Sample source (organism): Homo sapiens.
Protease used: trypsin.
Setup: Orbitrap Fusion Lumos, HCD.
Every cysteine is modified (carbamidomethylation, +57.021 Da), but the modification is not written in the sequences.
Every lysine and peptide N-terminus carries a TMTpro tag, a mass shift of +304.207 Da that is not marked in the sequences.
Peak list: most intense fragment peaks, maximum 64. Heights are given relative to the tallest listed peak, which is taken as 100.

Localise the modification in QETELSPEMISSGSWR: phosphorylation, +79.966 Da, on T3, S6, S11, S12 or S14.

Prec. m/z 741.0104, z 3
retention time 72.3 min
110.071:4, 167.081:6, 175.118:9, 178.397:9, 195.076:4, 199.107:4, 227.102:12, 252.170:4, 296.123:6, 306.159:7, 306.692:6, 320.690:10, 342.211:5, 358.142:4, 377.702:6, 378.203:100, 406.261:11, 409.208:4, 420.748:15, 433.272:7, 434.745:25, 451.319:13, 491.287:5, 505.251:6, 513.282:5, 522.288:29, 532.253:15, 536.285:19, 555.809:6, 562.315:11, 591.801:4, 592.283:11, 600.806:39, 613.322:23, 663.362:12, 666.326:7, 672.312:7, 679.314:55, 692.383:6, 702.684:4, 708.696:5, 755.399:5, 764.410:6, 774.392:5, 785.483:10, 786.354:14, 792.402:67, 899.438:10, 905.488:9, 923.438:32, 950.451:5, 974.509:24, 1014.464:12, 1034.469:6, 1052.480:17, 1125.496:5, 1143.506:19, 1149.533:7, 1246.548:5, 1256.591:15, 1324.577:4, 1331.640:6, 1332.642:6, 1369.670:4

The location is S6: QETELS[Phospho]PEMISSGSWR. Checked against b(3) at 663.362 and b(5) at 905.488: S6 fits, no fit for T3. Looking at y(6) at 679.314, y(8) at 923.438 and y(9) at 1052.480, the match is with S6, not with S11. Fits S6, not S12: y(6) at 679.314, y(8) at 923.438 and y(9) at 1052.480.

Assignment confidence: 99%
Assignments: y(1) 175.118, y(4) 505.251, y(5) 592.283, y(6) 679.314, y(8) 923.438, y(9) 1052.480, y(10) 1149.533, b(1) 433.272, b(2) 562.315, b(3) 663.362, b(4) 792.402, b(5) 905.488, y(9)-H2O 1034.469, y(12)-H3PO4++ 666.326, b(4)-H2O 774.392, b(6)-H3PO4 974.509, b(9)-H3PO4 1331.640, a(4) 764.410, int(PEM) 358.142, b(9)-H3PO4 13C 1332.642